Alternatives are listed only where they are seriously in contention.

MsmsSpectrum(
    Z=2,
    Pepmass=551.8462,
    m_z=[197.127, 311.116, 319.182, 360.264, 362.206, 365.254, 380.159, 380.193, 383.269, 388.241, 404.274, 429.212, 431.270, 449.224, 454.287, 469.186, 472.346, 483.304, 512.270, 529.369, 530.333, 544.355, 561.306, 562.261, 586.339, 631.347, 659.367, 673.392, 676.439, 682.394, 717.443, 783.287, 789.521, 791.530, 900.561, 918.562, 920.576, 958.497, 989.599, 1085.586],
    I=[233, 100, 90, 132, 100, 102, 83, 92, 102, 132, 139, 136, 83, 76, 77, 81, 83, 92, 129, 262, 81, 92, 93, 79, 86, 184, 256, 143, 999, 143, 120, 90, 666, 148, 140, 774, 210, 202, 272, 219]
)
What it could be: {"LAELFGLLVK": "very strong"}
PTMs: none
Monoisotopic mass: 1101.6798 Da
Cleavages seen: 6 of 9
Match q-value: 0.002
Taxon: Mus musculus
Observed mass: 1101.678 Da
Termini: one end was not made by the enzyme
Residues whose order the peaks leave open: L7-K10
Peak identities:
- y_6, 676.44
- y_8, 918.56
- y_7, 789.52
- y_9, 989.60
- y_5, 529.37
- b_6, 631.35
- y_8-18, 900.56
- y_4, 472.35

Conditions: Biological source: Mus musculus. Recorded for this sample: treatment: proximity-dependent biotinylation of Lima1 interactors; extract: anti-biotin antibody enrichment of biotinylated peptides. The proteins had been digested by trypsin. Data were collected on timsTOF Pro. Note that fragments of known charge are reported as if singly charged.